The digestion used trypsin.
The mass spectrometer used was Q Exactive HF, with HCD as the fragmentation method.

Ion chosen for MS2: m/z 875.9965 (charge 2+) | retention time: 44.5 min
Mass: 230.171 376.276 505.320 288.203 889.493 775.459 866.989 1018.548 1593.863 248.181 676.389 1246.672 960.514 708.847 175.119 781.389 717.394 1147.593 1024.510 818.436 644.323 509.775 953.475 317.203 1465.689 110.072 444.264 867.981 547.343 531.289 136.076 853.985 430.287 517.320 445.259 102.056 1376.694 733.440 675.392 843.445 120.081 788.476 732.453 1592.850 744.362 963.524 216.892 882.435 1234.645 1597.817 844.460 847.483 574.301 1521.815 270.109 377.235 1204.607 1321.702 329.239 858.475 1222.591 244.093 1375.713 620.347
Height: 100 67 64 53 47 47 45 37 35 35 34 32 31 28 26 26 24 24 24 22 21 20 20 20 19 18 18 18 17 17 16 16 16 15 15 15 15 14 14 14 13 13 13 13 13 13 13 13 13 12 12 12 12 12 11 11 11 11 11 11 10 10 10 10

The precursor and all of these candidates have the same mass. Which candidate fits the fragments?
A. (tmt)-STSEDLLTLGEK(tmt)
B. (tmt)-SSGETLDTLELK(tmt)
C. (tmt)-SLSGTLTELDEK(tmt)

C: (tmt)-SLSGTLTELDEK(tmt).

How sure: very strong, 99%
Assigned peaks: y(1) 376.28; y(2) 505.32; y(3) 620.35; y(4) 733.44; y(6) 963.52; y(10) 1321.70; b(1) 317.20; b(2) 430.29; b(3) 517.32; b(5) 675.39; b(6) 788.48; b(8) 1018.55; b(10) 1246.67; b(11) 1375.71; y(5)-H2O 844.46; parent-H2O 2+ 866.99; immonium E 102.06; cleaved tag 230.17
Probably co-isolated: (tmt)-AFVEVNEEGTEAVAATGSTITM(ox)R, 3+, precursor 876.78. Ions: y(1) 175.12; b(3) 547.34; b(4) 676.39; b(5) 775.46; y(7) 781.39; y(8) 882.44; y(9) 953.48; y(10) 1024.51; b(8) 1147.59; b(9) 1204.61